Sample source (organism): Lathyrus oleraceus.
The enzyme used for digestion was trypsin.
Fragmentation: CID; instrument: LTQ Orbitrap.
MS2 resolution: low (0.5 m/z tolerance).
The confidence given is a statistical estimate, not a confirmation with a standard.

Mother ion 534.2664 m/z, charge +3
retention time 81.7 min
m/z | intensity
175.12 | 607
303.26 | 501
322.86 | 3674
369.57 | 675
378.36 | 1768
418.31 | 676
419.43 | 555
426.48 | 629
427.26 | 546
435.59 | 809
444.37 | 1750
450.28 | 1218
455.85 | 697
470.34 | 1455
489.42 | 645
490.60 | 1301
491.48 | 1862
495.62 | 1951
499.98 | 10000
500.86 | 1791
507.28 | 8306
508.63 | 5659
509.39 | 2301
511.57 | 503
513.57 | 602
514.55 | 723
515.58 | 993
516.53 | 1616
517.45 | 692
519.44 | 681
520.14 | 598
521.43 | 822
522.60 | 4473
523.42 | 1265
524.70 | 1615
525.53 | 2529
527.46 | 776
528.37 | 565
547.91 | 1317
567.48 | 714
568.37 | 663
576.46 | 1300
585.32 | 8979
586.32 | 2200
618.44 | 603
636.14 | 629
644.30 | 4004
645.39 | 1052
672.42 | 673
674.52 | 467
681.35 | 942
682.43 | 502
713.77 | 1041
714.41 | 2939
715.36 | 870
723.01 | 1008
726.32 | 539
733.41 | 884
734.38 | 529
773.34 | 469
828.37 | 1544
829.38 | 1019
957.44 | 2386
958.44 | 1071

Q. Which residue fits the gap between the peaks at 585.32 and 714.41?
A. gap=129.09; residue=glutamate (E); residue mass=129.04

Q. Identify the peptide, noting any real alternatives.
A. RTVLDENEHGFQR
Confidence in the match: 0.99
Close rivals: none close

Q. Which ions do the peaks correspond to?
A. y_1 = 175.12 | y_2 = 303.26 | y_3 = 450.28 | y_4 = 507.28 | y_5 = 644.30 | y_5^2 = 322.86 | y_6 = 773.34 | y_7^2 = 444.37 | y_8^2 = 508.63 | y_11^2 = 672.42 | y_12^2 = 723.01 | b_5 = 585.32 | b_6 = 714.41 | b_7 = 828.37 | b_8 = 957.44 | b_9^2 = 547.91 | b_10^2 = 576.46 | b_4 or b_8-H2O^2 = 470.34 | b_12^2 or y_12-H2O^2 = 713.77 | b_5 isotope = 586.32 | y_5 isotope = 645.39 | b_6 isotope = 715.36 | b_7 isotope = 829.38 | b_8 isotope = 958.44